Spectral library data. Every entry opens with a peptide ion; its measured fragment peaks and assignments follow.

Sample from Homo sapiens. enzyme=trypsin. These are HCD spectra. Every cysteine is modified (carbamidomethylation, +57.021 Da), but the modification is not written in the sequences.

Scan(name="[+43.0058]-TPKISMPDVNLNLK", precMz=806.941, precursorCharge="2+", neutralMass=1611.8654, productMz=[120.081,127.086,129.103,144.113,147.113,171.112,175.119,199.107,201.123,213.086,240.170,242.149,252.133,260.198,265.118,268.165,269.162,325.187,327.205,343.197,353.180,370.207,374.239,382.246,414.252,426.198,438.273,440.285,466.265,483.291,487.323,497.286,522.236,535.284,552.316,570.323,576.312,601.362,625.346,658.348,666.319,686.385,686.886,700.436,701.352,734.915,739.339,746.117,756.413,757.420,785.434,798.418,812.369,912.513,941.509,959.500,993.560,1003.516,1043.569,1045.535,1130.586,1243.662,1370.760,1371.750], height=[0.15,0.41,0.21,0.31,0.09,0.09,0.05,0.16,0.07,0.05,0.08,0.05,0.07,0.05,0.06,0.05,0.07,0.15,0.05,0.07,0.35,0.40,0.08,0.05,0.05,0.05,0.06,0.05,0.05,0.25,0.14,0.06,0.05,0.05,0.06,0.05,0.05,0.09,0.05,0.05,0.05,0.05,0.06,0.22,0.05,0.06,0.05,0.05,0.05,0.06,0.27,0.18,0.05,0.99,0.20,0.06,0.69,0.06,0.14,0.06,1.00,0.32,0.09,0.17], ion=["","","y1-H2O","","y1","","","","int. IS","int. PD","","","","y2","","","","","int. VNL","","b3-NH3","b3","y3","","","int. PDVN","","","b4-NH3","b4","y4","","","","b5-H2O","b5","","y5","","","","y12^2","y12^2 isotope","y6","","y13^2","","","","","","b7","","y8","","","","","","","y10","y11","","y12"])
Confidence: 0.99

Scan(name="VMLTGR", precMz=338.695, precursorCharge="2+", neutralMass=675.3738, productMz=[110.072,110.097,111.761,111.768,112.088,113.072,115.088,120.081,122.904,124.040,129.103,130.087,134.994,136.076,147.114,155.119,158.093,171.113,175.120,176.304,183.114,187.146,188.039,189.107,203.122,215.114,215.140,217.136,231.117,232.141,236.157,236.974,254.985,268.141,311.434,315.685,316.161,319.644,333.190,367.208,402.244,411.242,428.263,429.251,446.274,447.048,471.306,563.294,577.317], height=[0.04,0.04,0.03,0.03,0.03,0.02,0.02,0.08,0.01,0.04,0.21,0.05,0.18,0.08,0.09,0.80,0.10,0.04,0.25,0.02,0.13,0.02,0.02,0.09,0.45,0.04,0.02,0.03,0.10,0.03,0.03,0.02,0.03,0.02,0.02,0.02,0.05,0.02,0.23,0.03,0.03,0.03,0.05,0.03,1.00,0.08,0.11,0.12,0.38], ion=["","","","","imm. R-NH3","","","","","","","","","","","","y1-NH3","","y1","","","int. LT-CO","","","a2","y2-NH3","int. LT","","b2","y2","","","","","","","y3-NH3","","y3","","","","y4-H2O","y4-NH3","y4","","","","y5"])
Confidence: 0.99

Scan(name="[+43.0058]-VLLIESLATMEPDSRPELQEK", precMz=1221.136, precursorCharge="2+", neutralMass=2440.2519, productMz=[143.082,167.315,175.119,175.712,199.180,213.159,227.175,228.170,243.110,243.134,256.166,280.076,330.166,356.218,369.250,371.252,384.177,398.390,425.239,461.092,462.646,463.578,465.308,469.299,482.333,490.263,503.245,517.299,530.197,538.323,611.376,613.671,656.451,680.396,699.417,715.623,775.440,792.833,793.481,827.506,986.528,1084.279,1091.343,1184.700,1198.607,1215.398,1309.633,1310.617,1327.644,1333.390,1379.044,1379.602,1431.670,1458.694,1532.516,1559.735,1579.280,1630.773,1743.873,1830.881,1884.807,1959.941,1960.940,1973.272], height=[0.15,0.03,0.03,0.04,0.05,0.05,0.09,0.03,0.03,0.05,0.85,0.03,0.05,0.05,1.00,0.03,0.03,0.03,0.06,0.03,0.03,0.03,0.04,0.06,0.47,0.06,0.03,0.05,0.03,0.05,0.13,0.03,0.03,0.19,0.03,0.04,0.03,0.03,0.12,0.04,0.47,0.04,0.03,0.05,0.32,0.03,0.05,0.04,0.12,0.03,0.03,0.04,0.03,0.21,0.03,0.25,0.05,0.34,0.12,0.15,0.04,0.10,0.18,0.03], ion=["b1","","","","int. LL-CO","","int. LL","a2","","int. IE","b2","","int. IES","int. LIE","b3","","","","","","","","","int. LLIE","b4","","","y4","","","b5","","","b6-H2O","","","","","b7-H2O","","y8","","","","y10","","y11-H2O","y11-NH3","y11","","","","","y12","","y13","","y14","y15","y16","","y17","y17 isotope",""])
Confidence: 0.99

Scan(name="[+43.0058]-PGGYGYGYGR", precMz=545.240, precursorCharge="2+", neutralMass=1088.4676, productMz=[120.081,127.087,129.066,129.102,130.086,136.076,141.066,141.102,143.082,147.113,152.071,155.081,157.133,158.092,169.134,173.128,175.119,176.107,185.165,187.144,193.097,195.087,197.128,198.088,201.123,207.112,212.103,213.159,215.115,226.118,232.140,235.118,251.103,251.151,255.109,256.165,257.168,271.176,275.174,278.113,288.203,336.596,347.171,384.261,385.262,395.203,418.172,452.225,501.358,514.241,527.337,578.267,609.353,615.288,631.357,655.286,672.308,746.364,835.373,876.434,892.390,906.484,949.414,959.392], height=[0.28,0.06,0.07,0.31,0.16,0.61,0.32,0.07,0.07,0.18,0.06,0.11,0.10,0.16,0.07,0.08,0.68,0.24,0.26,0.10,0.09,0.07,0.07,0.74,0.10,0.07,0.16,0.10,0.08,0.08,0.09,0.07,0.09,0.08,0.73,0.14,0.14,0.16,0.08,0.07,0.07,0.09,0.07,0.06,0.14,0.08,0.07,0.34,0.98,0.07,0.39,0.06,0.08,0.21,0.11,0.06,1.00,0.07,0.38,0.19,0.34,0.09,0.72,0.12], ion=["","","","","","imm. Y","b1","","","","","","","y1-NH3","","","y1","","","","","","","b2","","","","","y2-NH3","","y2","","","","b3","","","","","int. GGY","","","","","","y3","b4","y4","","","","","","y5","","y6-NH3","y6","","y7","","y8","","y9",""])
Confidence: 0.99